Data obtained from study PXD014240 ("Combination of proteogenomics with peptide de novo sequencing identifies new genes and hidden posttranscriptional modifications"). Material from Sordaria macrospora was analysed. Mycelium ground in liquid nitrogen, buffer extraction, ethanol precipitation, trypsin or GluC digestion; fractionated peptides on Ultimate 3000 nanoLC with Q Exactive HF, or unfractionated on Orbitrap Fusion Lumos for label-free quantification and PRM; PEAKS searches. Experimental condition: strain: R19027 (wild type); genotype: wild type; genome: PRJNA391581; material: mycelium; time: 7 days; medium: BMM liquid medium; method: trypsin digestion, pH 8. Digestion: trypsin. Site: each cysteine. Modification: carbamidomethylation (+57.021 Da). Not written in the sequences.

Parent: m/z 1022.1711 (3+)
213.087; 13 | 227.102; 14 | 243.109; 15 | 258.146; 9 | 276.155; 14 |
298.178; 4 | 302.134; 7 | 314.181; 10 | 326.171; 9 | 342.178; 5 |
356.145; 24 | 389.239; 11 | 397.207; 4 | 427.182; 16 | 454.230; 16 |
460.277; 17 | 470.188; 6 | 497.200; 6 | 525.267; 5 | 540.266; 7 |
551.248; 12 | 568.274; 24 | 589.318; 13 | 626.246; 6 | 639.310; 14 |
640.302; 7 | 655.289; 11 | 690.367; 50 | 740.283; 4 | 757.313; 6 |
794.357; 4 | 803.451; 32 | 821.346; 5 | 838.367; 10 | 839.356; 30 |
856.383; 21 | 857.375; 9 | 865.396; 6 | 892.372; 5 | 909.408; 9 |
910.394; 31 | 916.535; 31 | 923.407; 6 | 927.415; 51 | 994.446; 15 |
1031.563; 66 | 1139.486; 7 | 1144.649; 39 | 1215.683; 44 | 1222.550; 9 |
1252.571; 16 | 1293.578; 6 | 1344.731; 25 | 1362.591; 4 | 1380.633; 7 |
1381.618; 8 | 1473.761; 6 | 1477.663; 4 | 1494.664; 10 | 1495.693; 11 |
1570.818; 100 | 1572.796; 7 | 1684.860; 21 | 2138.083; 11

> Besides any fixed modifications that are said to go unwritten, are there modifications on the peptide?
No.

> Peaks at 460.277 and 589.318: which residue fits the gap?
The separation is 129.041, consistent with glutamate (E) at residue mass 129.043.

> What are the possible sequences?
- AGNVGDEGGVAPDIQNPEEALDLITEAIEK (high, 99%)

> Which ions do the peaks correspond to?
276.155 y2 | 389.239 y3 | 460.277 y4 | 589.318 y5 | 690.367 y6 | 803.451 y7 | 916.535 y8 | 1031.563 y9 | 1144.649 y10 | 1215.683 y11 | 1344.731 y12 | 1473.761 y13 | 1570.818 y14 | 1684.860 y15 | 2138.083 y19 | 243.109 b3 | 342.178 b4 | 757.313 b9 | 856.383 b10 | 927.415 b11 | 1139.486 b13 | 1252.571 b14 | 1380.633 b15 | 1494.664 b16 | 258.146 y2-H2O | 497.200 b6-NH3 | 626.246 b7-NH3 | 740.283 b9-NH3 | 838.367 b10-H2O | 839.356 b10-NH3 | 909.408 b11-H2O | 910.394 b11-NH3 | 1477.663 b16-NH3 | 314.181 a4 | 213.087 int PD | 227.102 int PE | 302.134 int TEA | 326.171 int PDI | 356.145 int PEE | 397.207 int APDI | 427.182 int PEEA | 454.230 int PDIQ | 470.188 int NPEE | 540.266 int PEEAL | 568.274 int PDIQN | 655.289 int PEEALD

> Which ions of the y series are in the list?
y2, y3, y4, y5, y6, y7, y8, y9, y10, y11, y12, y13, y14, y15 and y19.